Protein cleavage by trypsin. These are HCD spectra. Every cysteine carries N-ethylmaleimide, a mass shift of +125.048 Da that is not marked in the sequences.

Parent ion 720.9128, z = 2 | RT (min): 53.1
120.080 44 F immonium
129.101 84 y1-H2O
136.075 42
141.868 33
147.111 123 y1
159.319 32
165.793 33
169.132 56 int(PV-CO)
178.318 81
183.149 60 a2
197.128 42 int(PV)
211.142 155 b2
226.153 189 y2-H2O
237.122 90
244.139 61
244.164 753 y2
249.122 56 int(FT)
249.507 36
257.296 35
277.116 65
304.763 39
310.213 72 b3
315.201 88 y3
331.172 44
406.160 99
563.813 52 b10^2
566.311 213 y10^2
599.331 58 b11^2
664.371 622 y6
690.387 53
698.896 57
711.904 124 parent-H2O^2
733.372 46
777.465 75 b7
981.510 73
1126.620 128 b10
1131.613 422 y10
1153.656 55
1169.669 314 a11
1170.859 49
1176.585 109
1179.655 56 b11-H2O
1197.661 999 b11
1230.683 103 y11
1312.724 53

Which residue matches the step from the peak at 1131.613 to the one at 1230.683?
Difference 99.070, in line with valine (V) (residue mass 99.068).

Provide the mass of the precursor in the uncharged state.
The value is 1439.811 Da, the product of (m/z − 1.00728) and 2.

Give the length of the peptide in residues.
A total of 13 residues.

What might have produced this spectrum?
IPVPVRDFTTAPK
Posterior probability: 99%